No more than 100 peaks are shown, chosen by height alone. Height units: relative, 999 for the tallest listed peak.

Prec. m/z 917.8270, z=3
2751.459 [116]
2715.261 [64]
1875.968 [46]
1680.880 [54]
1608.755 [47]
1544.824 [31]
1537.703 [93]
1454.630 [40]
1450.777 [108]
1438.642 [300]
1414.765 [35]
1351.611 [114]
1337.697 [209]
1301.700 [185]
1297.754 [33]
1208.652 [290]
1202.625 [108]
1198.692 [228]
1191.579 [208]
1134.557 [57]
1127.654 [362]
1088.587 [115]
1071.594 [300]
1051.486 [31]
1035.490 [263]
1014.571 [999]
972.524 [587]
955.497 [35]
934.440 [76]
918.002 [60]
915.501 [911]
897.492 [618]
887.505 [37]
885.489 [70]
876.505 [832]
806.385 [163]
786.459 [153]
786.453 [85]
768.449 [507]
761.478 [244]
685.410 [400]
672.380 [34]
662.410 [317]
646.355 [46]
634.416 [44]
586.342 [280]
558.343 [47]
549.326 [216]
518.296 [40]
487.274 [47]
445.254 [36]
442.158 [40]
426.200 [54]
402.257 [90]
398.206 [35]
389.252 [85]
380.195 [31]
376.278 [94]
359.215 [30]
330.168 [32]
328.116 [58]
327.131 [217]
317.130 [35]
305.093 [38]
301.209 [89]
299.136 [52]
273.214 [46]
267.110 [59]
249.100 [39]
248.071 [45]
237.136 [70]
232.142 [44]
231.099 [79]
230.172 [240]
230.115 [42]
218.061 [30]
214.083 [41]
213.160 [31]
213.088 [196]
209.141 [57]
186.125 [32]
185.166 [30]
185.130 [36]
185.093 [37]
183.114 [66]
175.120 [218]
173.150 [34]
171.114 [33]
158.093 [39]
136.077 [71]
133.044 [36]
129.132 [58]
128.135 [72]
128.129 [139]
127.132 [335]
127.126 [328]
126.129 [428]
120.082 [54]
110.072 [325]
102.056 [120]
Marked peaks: y1 +R = 175.120 | y2 +G = 232.142 | y4 +NV = 445.254 | y5 +L = 558.343 | y6 +N = 672.380 | y8 +VN = 885.489 | y9 +S = 972.524 | y10 +V = 1071.594 | y11 +H = 1208.652 | y12 +Q(+0.98) = 1337.697 | y13 +I = 1450.777 | y17 = 1875.968 | b1 +(+229.16)-A = 301.209 | b2 +T = 402.257 | b3 +F = 549.326 | b4 +I = 662.410 | b5 +V = 761.478 | b6 +D = 876.505 | b8 +PD = 1088.587 | b9 +N = 1202.625 | b10 +V = 1301.700 | b13 +IQ(+0.98)H = 1680.880 | y1-NH3 = 158.093 | y9-NH3 = 955.497 | a1 = 273.214 | a4 = 634.416 | p = 2751.459 | internal PDN = 327.131 | internal DPD = 328.116 | internal IQ(+0.98)H = 380.195 | internal PDNV = 426.200 | internal DPDN = 442.158 | H immonium = 110.072 | F immonium = 120.082 | intact tag = 230.172 | reporter ion = 126.129 | reporter ion = 127.126 | reporter ion = 127.132 | reporter ion = 128.129 | reporter ion = 128.135 | reporter ion = 129.132
Proposed peptides:
1. (+229.16)-ATFIVDPDNVIQ(+0.98)HVSVNNLNVGR (confidence 99%)
PTMs: a TMT 6/10/11-plex tag on the N-terminus and deamidation on Q12
Theoretical neutral mass: 2750.4554 Da
Bond coverage: 19 of 22
Residues whose order the peaks leave open: P7-D8, V16-N17, N20-V21

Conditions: Source organism: Cupriavidus necator H16. Sample details: strain: H16; material: cells. Enzyme: trypsin. Note that the instrument was Q Exactive. Multiply charged fragments may be listed at their singly charged m/z, since the data were charge-deconvoluted.